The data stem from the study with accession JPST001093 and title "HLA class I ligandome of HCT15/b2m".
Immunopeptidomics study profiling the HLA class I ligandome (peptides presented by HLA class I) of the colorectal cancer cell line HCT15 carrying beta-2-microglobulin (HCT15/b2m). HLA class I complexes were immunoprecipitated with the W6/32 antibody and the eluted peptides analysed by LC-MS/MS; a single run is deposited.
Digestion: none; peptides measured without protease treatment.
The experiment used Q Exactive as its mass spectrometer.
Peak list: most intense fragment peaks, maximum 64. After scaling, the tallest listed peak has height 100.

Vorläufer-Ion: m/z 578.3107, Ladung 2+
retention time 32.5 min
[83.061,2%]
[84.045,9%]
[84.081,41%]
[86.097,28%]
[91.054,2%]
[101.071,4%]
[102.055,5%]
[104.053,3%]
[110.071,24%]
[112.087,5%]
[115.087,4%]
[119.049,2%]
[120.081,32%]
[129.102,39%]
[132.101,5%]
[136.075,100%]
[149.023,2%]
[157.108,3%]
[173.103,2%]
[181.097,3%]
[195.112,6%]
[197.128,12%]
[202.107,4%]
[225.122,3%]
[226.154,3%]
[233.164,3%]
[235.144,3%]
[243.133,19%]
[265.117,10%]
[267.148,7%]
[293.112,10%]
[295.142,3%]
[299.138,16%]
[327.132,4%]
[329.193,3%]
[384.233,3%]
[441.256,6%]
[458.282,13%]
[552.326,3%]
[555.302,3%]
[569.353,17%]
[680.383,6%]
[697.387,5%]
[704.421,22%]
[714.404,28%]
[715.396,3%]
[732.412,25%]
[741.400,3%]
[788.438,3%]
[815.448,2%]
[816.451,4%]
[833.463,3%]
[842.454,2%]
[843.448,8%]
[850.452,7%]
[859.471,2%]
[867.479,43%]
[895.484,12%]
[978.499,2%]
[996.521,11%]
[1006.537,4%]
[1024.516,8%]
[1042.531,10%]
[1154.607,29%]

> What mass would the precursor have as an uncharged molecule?
First m/z − 1.00728, then × 2: 1154.607 Da.

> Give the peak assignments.
132.101 (y1 +I) | 384.233 (b3 +RIN) | 441.256 (b4 +G) | 569.353 (b5 +K) | 732.412 (b6 +Y) | 895.484 (b7 +Y) | 1024.516 (b8 +E) | 243.133 (y2-H2O) | 552.326 (b5-NH3) | 714.404 (b6-H2O) | 715.396 (b6-NH3) | 704.421 (a6) | 867.479 (a7) | 996.521 (a8) | 84.045 (Imm-E-H2O) | 84.081 (Imm-K-NH3) | 86.097 (Imm-L/I) | 102.055 (Imm-E) | 112.087 (Imm-R-NH3) | 136.075 (Imm-Y)

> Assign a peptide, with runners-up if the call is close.
RINGKYYEI (secure)